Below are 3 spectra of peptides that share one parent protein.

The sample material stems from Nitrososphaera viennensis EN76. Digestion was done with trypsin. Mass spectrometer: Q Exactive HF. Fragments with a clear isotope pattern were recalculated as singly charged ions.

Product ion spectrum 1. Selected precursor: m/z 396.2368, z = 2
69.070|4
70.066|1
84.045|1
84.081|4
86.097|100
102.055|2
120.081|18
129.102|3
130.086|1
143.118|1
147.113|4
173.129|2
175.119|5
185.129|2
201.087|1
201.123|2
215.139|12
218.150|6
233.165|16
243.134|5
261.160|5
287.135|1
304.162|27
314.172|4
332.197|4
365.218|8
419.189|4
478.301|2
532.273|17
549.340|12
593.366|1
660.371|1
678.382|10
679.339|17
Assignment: IEALFAK - 0.99
Fragment annotation: 84.05 = imm E-H2O, 84.08 = imm K-NH3, 86.10 = imm L/I, 102.06 = imm E, 120.08 = imm F, 129.10 = y1-H2O+, 130.09 = y1-NH3+, 147.11 = y1+, 185.13 = internal AL, 201.09 = internal EA, 201.12 = y2-NH3+, 215.14 = a2+, 218.15 = y2+, 233.17 = internal LF-CO, 243.13 = b2+, 261.16 = internal LF, 314.17 = b3+, 332.20 = internal ALF, 365.22 = y3+, 478.30 = y4+, 549.34 = y5+, 660.37 = y6-H2O+, 678.38 = y6+

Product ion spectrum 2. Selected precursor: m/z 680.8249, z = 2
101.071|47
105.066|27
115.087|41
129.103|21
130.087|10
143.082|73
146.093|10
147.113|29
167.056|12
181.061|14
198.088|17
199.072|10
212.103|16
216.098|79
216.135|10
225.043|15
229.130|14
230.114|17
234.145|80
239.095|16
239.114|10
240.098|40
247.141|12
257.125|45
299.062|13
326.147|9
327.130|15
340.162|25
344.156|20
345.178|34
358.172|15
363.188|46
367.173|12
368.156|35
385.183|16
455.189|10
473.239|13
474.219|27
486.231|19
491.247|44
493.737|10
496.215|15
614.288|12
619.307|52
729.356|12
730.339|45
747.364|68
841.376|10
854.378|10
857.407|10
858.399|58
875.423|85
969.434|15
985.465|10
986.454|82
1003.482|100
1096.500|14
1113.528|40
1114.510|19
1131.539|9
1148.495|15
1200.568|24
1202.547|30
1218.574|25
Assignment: AASQQQQQQESK - 0.99
Fragment annotation: 101.07 = imm Q, 115.09 = a2+, 129.10 = y1-H2O+, 130.09 = y1-NH3+, 143.08 = b2+, 147.11 = y1+, 198.09 = internal SQ-H2O, 212.10 = b3-H2O+, 216.10 = internal SQ, 216.14 = y2-H2O+, 229.13 = internal QQ-CO, 230.11 = b3+, 234.15 = y2+, 257.13 = internal QQ, 326.15 = internal SQQ-H2O, 340.16 = b4-H2O+, 344.16 = internal SQQ, 345.18 = y3-H2O+, 358.17 = b4+, 363.19 = y3+, 385.18 = internal QQQ, 473.24 = y4-H2O+, 474.22 = y4-NH3+, 486.23 = b5+, 491.25 = y4+, 614.29 = b6+, 619.31 = y5+, 729.36 = y6-H2O+, 730.34 = y6-NH3+, 747.36 = y6+, 857.41 = y7-H2O+, 858.40 = y7-NH3+, 875.42 = y7+, 985.47 = y8-H2O+, 986.45 = y8-NH3+, 1003.48 = y8+, 1113.53 = y9-H2O+, 1114.51 = y9-NH3+, 1131.54 = y9+, 1200.57 = y10-H2O+, 1218.57 = y10+

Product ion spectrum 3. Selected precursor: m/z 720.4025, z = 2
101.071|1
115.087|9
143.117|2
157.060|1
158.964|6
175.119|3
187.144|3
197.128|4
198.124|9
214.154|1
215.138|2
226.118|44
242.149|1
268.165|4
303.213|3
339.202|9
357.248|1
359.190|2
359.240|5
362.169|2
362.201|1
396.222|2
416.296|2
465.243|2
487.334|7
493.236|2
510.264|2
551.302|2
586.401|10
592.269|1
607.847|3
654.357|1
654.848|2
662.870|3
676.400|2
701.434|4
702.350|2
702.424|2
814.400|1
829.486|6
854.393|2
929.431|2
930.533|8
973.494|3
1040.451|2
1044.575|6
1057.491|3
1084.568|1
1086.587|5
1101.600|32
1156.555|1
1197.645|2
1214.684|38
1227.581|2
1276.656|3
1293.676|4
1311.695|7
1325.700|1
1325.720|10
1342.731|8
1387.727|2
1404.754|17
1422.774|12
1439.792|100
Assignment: PQLGNTQDVALRK - 0.99
Fragment annotation: 101.07 = imm Q, 198.12 = a2+, 214.15 = internal QL-CO, 226.12 = b2+, 242.15 = internal QL, 303.21 = y2+, 339.20 = b3+, 396.22 = b4+, 416.30 = y3+, 487.33 = y4+, 493.24 = b5-NH3+, 510.26 = b5+, 551.30 = y10++, 586.40 = y5+, 607.85 = y11++, 662.87 = y12-H2O++, 701.43 = y6+, 829.49 = y7+, 854.39 = b8+, 930.53 = y8+, 1044.58 = y9+, 1084.57 = y10-NH3+, 1101.60 = y10+, 1197.65 = y11-NH3+, 1214.68 = y11+, 1276.66 = b12-NH3+, 1293.68 = b12+, 1325.72 = y12-NH3+, 1342.73 = y12+, 1439.79 = prec+

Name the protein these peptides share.
ABC uptake transporter, substrate-binding protein (NVIE_024150, A0A060HND3).

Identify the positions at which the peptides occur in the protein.
AASQQQQQQESK (41-52), IEALFAK (98-104), PQLGNTQDVALRK (163-175).

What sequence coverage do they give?
9% (32 of 364 residues).